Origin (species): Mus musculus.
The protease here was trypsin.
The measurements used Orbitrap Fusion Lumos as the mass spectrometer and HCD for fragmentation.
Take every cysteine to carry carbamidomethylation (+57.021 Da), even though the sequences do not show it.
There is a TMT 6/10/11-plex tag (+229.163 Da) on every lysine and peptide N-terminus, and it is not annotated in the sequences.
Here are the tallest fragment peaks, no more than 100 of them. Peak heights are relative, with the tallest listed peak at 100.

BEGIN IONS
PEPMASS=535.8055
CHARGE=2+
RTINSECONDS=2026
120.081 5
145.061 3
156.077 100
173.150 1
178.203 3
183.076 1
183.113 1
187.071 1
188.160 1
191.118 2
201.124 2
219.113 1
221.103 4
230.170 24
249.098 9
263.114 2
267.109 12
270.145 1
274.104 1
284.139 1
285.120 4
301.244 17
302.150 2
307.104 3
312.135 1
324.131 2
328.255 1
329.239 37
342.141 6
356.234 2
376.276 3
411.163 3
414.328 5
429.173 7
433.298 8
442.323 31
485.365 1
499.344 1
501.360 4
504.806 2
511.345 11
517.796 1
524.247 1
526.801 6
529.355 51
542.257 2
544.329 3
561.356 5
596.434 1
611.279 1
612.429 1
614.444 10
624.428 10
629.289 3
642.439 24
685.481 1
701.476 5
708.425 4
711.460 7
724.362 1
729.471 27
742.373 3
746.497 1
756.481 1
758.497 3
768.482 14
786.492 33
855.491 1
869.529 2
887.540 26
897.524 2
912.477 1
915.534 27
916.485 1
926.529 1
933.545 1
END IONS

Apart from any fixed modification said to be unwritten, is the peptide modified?
Nope.

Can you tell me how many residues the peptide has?
The peptide is 8 residues long.

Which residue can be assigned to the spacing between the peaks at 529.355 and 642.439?
The separation is 113.084, consistent with leucine or isoleucine (L/I) at residue mass 113.084.

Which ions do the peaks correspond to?
| m/z | ion |
|---|---|
| 156.077 | y1 +H |
| 429.173 | y4 +ADS |
| 542.257 | y5 +L |
| 629.289 | y6 +S |
| 742.373 | y7 +I |
| 329.239 | b1 +V |
| 442.323 | b2 +I |
| 529.355 | b3 +S |
| 642.439 | b4 +L |
| 915.534 | b7 +ADS |
| 411.163 | y4-18 |
| 524.247 | y5-18 |
| 611.279 | y6-18 |
| 724.362 | y7-18 |
| 511.345 | b3-18 |
| 624.428 | b4-18 |
| 897.524 | b7-18 |
| 301.244 | a1 |
| 414.328 | a2 |
| 501.360 | a3 |
| 614.444 | a4 |
| 887.540 | a7 |
| 526.801 | precursor-18(2+) |
| 183.113 | int(IS-18) |
| 187.071 | int(AD) |
| 201.124 | int(IS) |
| 274.104 | int(ADS) |
| 230.170 | cleaved tag |

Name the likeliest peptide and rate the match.
VISLADSH [0.90]

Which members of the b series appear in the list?
b1, b2, b3, b4 and b7.

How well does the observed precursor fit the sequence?
Referenced to the computed m/z of 535.8058, the error is -0.6 ppm.

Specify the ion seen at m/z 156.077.
At m/z 156.077: y1, corresponding to the last residue (H), charge 1+.

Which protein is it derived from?
EARP and GARP complex-interacting protein 1 (Eipr1, Q8K0G5), residues 151 to 158; number of other genes with the same peptide: 1.